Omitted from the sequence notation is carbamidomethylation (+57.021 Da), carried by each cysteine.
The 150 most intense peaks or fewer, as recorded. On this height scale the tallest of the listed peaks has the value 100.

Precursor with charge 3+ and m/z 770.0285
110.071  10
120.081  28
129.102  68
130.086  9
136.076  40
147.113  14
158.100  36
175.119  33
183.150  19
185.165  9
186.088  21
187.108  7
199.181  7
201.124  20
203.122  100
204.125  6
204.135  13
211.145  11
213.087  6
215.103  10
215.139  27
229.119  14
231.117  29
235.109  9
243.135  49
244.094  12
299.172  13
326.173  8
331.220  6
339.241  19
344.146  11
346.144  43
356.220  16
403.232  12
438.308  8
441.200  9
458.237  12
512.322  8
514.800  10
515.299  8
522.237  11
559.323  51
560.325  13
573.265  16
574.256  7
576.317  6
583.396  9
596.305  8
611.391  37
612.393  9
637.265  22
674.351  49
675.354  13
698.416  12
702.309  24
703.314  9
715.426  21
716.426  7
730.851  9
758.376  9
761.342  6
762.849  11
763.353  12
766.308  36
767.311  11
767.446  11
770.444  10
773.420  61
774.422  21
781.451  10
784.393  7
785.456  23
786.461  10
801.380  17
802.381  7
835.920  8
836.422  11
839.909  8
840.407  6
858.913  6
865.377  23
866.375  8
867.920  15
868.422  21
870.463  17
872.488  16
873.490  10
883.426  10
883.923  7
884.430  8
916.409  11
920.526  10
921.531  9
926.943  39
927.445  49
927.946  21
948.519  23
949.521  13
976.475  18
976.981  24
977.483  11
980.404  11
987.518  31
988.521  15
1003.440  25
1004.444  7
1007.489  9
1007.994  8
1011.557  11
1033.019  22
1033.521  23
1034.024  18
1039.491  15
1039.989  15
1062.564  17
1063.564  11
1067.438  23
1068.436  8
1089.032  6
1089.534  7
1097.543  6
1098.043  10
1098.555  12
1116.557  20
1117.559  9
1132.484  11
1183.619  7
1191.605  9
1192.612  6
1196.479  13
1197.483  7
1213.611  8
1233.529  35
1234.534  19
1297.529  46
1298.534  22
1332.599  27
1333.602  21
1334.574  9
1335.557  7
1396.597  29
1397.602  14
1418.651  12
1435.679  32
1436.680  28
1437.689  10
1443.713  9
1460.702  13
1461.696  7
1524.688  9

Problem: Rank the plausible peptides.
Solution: MVDLDPIKVTESDVEDEM(ox)AR (confidence 0.99)

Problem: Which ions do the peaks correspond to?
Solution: 175.12 is y1, 522.24 is y4, 637.27 is y5, 766.31 is y6, 865.38 is y7, 980.40 is y8, 1067.44 is y9, 1196.48 is y10, 1297.53 is y11, 1396.60 is y12, 1524.69 is y13, 762.85 is y13 2+, 867.92 is y15 2+, 1039.49 is y18 2+, 1089.03 is y19 2+, 231.12 is b2, 346.14 is b3, 574.26 is b5, 784.39 is b7, 1011.56 is b9, 1443.71 is b13, 836.42 is b15 2+, 458.24 is y4-CH4SO, 573.27 is y5-CH4SO, 702.31 is y6-CH4SO, 801.38 is y7-CH4SO, 916.41 is y8-CH4SO, 1003.44 is y9-CH4SO, 1132.48 is y10-CH4SO, 1233.53 is y11-CH4SO, 1332.60 is y12-CH4SO, 1460.70 is y13-CH4SO, 730.85 is y13-CH4SO 2+, 835.92 is y15-CH4SO 2+, 858.91 is y15-H2O 2+, 1007.49 is y18-CH4SO 2+, 203.12 is a2, 326.17 is int LDP, 339.24 is int PIK, 344.15 is int DLD, 438.31 is int PIKV, 441.20 is int DLDP, 204.13 is a2 isotope, 703.31 is y6-CH4SO isotope, 763.35 is y13 2+ isotope, 767.31 is y6 isotope, 802.38 is y7-CH4SO isotope, 866.38 is y7 isotope, 868.42 is y15 2+ isotope, 1004.44 is y9-CH4SO isotope, 1007.99 is y18-CH4SO 2+ isotope, 1039.99 is y18 2+ isotope, 1068.44 is y9 isotope, 1089.53 is y19 2+ isotope, 1197.48 is y10 isotope, 1234.53 is y11-CH4SO isotope, 1298.53 is y11 isotope, 1333.60 is y12-CH4SO isotope, 1397.60 is y12 isotope, 1461.70 is y13-CH4SO isotope